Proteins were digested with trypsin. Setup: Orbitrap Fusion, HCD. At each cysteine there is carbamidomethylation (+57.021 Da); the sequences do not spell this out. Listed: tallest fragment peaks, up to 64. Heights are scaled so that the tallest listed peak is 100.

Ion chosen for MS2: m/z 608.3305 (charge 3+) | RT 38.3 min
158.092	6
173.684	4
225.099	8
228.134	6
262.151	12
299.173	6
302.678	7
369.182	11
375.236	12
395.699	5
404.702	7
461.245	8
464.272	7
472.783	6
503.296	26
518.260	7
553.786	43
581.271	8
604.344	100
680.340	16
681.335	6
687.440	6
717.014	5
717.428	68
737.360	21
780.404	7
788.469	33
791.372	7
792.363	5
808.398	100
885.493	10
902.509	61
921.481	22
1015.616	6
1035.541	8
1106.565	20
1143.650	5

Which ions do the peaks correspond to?
y(2) +SR 262.151
y(3) +L 375.236
y(4) +Q 503.296
y(5) +T 604.344
y(5)^2 302.678
y(6) +L 717.428
y(7) +A 788.469
y(8) +N 902.509
y(11) +GAL 1143.650
b(2) +SH 225.099
b(5) +LEN 581.271
b(6) +V 680.340
b(7) +G 737.360
b(7)^2 369.182
b(8) +A 808.398
b(8)^2 404.702
b(9) +L 921.481
b(9)^2 461.245
b(10)^2 +N 518.260
b(11) +A 1106.565
b(11)^2 553.786
y(1)-NH3 158.092
b(8)-NH3 791.372
b(8)-H2O^2 395.699
a(8) 780.404
internal LN 228.134
internal ALN 299.173

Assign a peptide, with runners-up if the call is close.
SHLENVGALNALTQLSR
Conf.: high

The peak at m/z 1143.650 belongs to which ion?
m/z 1143.650 is labelled y(11), which refers to the last 11 residues (GALNALTQLSR), charge 1+.

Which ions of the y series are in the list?
y2, y3, y4, y5, y6, y7, y8 and y11.

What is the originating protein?
Cell shape-determining protein MreC (mreC, A0A0D8FXX3), residues 89 to 105.